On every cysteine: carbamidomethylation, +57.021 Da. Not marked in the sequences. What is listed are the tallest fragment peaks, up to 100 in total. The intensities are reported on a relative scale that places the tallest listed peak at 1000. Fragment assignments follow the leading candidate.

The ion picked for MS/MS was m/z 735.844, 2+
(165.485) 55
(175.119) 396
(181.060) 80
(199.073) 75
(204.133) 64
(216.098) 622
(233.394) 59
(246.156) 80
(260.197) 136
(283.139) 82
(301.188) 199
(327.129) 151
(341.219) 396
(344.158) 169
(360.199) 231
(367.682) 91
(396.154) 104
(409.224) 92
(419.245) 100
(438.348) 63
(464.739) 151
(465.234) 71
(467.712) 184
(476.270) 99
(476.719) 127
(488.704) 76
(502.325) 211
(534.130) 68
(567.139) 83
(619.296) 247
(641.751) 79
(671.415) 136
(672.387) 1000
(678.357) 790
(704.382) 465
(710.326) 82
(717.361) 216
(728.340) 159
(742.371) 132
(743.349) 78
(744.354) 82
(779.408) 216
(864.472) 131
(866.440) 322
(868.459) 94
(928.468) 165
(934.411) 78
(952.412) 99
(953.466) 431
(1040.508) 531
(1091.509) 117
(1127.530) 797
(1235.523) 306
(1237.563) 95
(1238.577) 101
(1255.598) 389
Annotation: 175.119 y1+ +R | 246.156 y2+ +A | 409.224 y3+ +Y | 678.357 y6+ +PAT | 779.408 y7+ +T | 866.440 y8+ +S | 953.466 y9+ +S | 1040.508 y10+ +S | 1127.530 y11+ +S | 1255.598 y12+ +Q | 216.098 b2+ +SQ | 344.158 b3+ +Q | 1237.563 y12-H2O+ | 1238.577 y12-NH3+ | 619.296 y12-H2O++ | 199.073 b2-NH3+ | 327.129 b3-NH3+
Ranking:
#1 SQQSSSSTPATYAR 99%
Formula: C59H95N19O25; Theoretical neutral mass: 1469.6746 Da; Matched intensity: 47%; Cleavages seen: 10 of 13; Precursor neutral mass: 1469.673 Da; Peptide ends: one end was not made by the enzyme

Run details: Species sampled: Nicotiana benthamiana. Digestion of the proteins employed trypsin. Instrument = Q Exactive; fragmentation = HCD.